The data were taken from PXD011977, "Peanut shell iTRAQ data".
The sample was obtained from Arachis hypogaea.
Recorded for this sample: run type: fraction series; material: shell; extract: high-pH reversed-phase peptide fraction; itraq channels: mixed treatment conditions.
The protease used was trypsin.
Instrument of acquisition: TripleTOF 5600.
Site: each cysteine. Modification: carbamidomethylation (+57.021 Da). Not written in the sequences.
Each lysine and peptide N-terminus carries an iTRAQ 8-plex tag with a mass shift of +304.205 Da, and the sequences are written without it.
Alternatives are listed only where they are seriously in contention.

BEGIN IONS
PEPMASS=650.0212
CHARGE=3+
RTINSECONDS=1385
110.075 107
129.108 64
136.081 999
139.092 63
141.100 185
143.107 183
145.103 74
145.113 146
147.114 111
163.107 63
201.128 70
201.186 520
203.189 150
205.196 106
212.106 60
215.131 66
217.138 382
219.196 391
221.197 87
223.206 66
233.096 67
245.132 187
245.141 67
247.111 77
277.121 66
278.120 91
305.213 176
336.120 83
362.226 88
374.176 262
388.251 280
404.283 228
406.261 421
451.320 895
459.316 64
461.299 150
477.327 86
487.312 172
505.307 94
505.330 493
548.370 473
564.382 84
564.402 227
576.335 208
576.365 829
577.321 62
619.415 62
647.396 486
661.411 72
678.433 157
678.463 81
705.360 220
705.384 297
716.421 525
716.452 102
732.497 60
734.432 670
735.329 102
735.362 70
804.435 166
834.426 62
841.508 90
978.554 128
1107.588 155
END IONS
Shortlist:
1. TVAASPFEYNLK (prob. 0.99)
Mods: only the fixed ones | Molecular formula: C76[13C]14H142N20[15N]2O25 | Theoretical neutral mass: 1947.0927 Da | Share of listed intensity explained: 45% | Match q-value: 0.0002 | Source protein: La protein (Ahy_B10g104983, A0A444X700) | Species: Arachis hypogaea | Stretches of unproven order: P6-F7
Ions assigned: 305.213 -> cleaved tag | 406.261 -> b1 | 451.320 -> y1 | 477.327 -> a2 | 487.312 -> b2-H2O | 505.330 -> b2 | 548.370 -> a3 | 564.402 -> y2 | 576.365 -> b3 | 647.396 -> b4 | 661.411 -> y3-NH3 | 678.433 -> y3 | 716.421 -> b5-H2O | 734.432 -> b5 | 841.508 -> y4 | 978.554 -> b7 | 1107.588 -> b8